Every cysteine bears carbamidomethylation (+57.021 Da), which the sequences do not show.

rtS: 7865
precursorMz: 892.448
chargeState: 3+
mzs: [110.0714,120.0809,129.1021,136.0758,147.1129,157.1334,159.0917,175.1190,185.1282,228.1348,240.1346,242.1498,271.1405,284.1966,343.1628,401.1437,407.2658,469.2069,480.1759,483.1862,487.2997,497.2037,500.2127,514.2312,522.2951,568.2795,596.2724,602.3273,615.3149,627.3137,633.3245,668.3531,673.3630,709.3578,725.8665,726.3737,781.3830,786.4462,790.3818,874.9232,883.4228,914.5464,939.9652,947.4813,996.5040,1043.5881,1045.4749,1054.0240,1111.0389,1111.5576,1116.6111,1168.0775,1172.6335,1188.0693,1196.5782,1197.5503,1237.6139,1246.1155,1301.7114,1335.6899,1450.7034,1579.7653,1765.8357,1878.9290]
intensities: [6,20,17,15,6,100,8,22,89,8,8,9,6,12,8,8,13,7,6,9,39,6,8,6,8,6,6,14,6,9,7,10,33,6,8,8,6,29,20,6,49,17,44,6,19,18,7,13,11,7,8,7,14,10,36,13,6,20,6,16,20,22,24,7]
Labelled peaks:
136.0758	imm Y
157.1334	a2
159.0917	imm W
175.1190	y1
185.1282	b2
271.1405	int. VGN
284.1966	b3
343.1628	int. NDL
401.1437	int. GNND
487.2997	y4
522.2951	y9++
602.3273	y5
668.3531	y11++
673.3630	y6
725.8665	y12++
726.3737	y12++ isotope
781.3830	y13-H2O++
786.4462	y7
790.3818	y13++
874.9232	y14-NH3++
883.4228	y14++
914.5464	y8
939.9652	y15++
996.5040	y16++
1043.5881	y9
1054.0240	y17++
1111.0389	y18++
1168.0775	y19++
1172.6335	y10
1188.0693	y20-NH3++
1196.5782	y20++
1237.6139	y21-NH3++
1246.1155	y21++
1335.6899	y11
1450.7034	y12
1579.7653	y13
1765.8357	y14
1878.9290	y15
Plausible peptides: {"AIVGNNDLLWEDYEEKLADQALR": "almost certain"}
Mods: none
Matched intensity: 79%
Bond coverage: 19 of 22
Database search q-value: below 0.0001
Source protein: Bridging integrator 2 (Bin2, D3Z6Q9)
Species: Mus musculus

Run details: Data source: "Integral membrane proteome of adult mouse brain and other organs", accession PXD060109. Source species: Mus musculus. Recorded for this sample: genotype: wild type; material: lung; extract: integral membrane fraction (carbonate-extracted); time: adult. The protease used was trypsin.